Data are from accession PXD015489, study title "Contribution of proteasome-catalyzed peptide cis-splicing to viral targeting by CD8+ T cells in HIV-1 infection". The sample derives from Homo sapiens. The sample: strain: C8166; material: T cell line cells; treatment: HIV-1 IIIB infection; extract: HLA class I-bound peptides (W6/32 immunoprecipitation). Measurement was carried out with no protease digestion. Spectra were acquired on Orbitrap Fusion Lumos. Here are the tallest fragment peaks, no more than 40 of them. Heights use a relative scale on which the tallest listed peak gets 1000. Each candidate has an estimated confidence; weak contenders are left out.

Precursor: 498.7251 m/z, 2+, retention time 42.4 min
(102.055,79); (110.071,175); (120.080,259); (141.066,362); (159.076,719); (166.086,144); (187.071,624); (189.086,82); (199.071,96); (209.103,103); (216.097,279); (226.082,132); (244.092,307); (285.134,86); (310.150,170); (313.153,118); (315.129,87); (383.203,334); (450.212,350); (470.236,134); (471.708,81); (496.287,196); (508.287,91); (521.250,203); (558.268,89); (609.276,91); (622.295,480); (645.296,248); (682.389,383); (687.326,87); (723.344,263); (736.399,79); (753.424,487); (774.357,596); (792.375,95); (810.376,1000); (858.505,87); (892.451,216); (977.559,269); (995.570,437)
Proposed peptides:
#1 GESTTAHFF - 99%
Theoretical neutral mass: 995.4349 Da | Precursor mass error: +0.8 ppm | Intensity explained: 48% | Cleavages seen: 7 of 8 | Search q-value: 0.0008 | Protein match: Inositol hexakisphosphate and diphosphoinositol-pentakisphosphate kinase 1 (PPIP5K1, Q6PFW1) | Residues: 9-17 | Residues whose order the peaks leave open: G1-E2
Peak annotations: 810.376 [y7], 159.076 [a2], 187.071 [b2], 622.295 [y5], 450.212 [y3], 723.344 [y6], 120.080 [immonium F], 521.250 [y4], 110.071 [immonium H], 310.150 [internal-TAH], 166.086 [y1], 313.153 [y2], 209.103 [internal-AH], 285.134 [internal-HF], 189.086 [internal-ST], 102.055 [immonium E]